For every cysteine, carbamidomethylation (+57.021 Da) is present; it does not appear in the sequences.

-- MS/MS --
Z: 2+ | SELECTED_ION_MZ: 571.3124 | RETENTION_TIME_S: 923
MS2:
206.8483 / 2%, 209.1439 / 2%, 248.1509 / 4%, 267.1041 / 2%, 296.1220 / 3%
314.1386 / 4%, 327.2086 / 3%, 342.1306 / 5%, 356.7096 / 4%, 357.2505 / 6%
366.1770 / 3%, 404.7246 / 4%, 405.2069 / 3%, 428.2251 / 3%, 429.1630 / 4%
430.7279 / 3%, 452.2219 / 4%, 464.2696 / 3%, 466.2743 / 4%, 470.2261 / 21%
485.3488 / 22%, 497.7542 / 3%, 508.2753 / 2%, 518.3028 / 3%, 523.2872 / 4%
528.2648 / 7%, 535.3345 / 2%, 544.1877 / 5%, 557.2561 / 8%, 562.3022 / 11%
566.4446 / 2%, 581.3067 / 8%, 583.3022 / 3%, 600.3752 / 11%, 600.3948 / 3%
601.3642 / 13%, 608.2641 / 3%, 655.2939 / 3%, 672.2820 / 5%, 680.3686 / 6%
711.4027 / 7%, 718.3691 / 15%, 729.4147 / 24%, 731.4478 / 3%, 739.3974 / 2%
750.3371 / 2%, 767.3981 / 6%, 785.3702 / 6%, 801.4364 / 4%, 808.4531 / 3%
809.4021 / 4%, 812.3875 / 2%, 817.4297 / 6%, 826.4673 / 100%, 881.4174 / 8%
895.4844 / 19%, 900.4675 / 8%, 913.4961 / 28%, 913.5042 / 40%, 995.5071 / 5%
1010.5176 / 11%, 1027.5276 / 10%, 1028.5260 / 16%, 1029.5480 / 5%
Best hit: LDSPEDKPLK [99%]
Theoretical neutral mass: 1140.6027 Da; Precursor error: +6.6 ppm; Cleavages seen: 8 of 9; Measured neutral mass: 1140.610 Da; Order not shown by the fragments: P8-L9
Assigned peaks: 342.13 internal PED | 357.25 y3 | 429.16 internal DSPE | 470.23 internal PEDK | 485.35 y4 | 562.30 parent-H2O 2+ | 600.38 y5 | 711.40 y6-H2O | 729.41 y6 | 785.37 b7 | 808.45 y7-H2O | 826.47 y7 | 895.48 y8-H2O | 913.50 y8 | 995.51 b9 | 1010.52 y9-H2O | 1028.53 y9

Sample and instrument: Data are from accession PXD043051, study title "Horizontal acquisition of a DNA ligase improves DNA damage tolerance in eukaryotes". Organism: Adineta vaga. Sample conditions: material: whole animal soluble protein extract. Digested with trypsin. Source instrument: timsTOF Pro.